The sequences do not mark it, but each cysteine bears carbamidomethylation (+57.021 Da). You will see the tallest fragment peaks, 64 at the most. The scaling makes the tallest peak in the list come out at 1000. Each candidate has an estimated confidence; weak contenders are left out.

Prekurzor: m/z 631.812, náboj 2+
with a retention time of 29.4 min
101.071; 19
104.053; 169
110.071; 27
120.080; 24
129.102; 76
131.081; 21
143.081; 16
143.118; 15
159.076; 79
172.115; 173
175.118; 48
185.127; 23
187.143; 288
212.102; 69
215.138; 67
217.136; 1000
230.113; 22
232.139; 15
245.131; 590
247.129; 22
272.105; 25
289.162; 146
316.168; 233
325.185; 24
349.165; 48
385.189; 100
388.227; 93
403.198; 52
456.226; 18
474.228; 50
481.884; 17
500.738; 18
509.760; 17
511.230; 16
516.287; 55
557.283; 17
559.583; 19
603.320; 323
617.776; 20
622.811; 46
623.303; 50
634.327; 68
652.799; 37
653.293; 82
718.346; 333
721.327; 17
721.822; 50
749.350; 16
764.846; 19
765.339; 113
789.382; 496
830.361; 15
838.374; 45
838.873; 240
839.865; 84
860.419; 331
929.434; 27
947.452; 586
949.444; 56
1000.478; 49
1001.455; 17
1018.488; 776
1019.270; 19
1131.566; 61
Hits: {"MLASAADSQVGGR": "99%"}
Monoisotopic mass: 1261.6085 Da
Cleavages seen: 12 of 12
Precursor neutral mass: 1261.609 Da
What each peak is:
| m/z | ion |
|---|---|
| 101.071 | immonium Q |
| 104.053 | immonium M |
| 131.081 | internal AS-28 |
| 143.081 | internal AA |
| 159.076 | internal AS |
| 175.118 | y1 |
| 185.127 | internal LA |
| 212.102 | internal ASA-18 |
| 217.136 | a2 |
| 230.113 | internal ASA |
| 232.139 | y2 |
| 245.131 | b2 |
| 289.162 | y3 |
| 316.168 | b3 |
| 385.189 | b4-18 |
| 388.227 | y4 |
| 403.198 | b4 |
| 456.226 | b5-18 |
| 474.228 | y10^2+ |
| 500.738 | y11-18^2+ |
| 516.287 | y5 |
| 557.283 | y12-18^2+ |
| 603.320 | y6 |
| 718.346 | y7 |
| 789.382 | y8 |
| 860.419 | y9 |
| 929.434 | y10-18 |
| 947.452 | y10 |
| 1000.478 | y11-18 |
| 1001.455 | y11-17 |
| 1018.488 | y11 |
| 1131.566 | y12 |

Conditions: This sample is of Nasonia vitripennis origin. Digestion: trypsin. Mass spectrometer used: Q Exactive HF.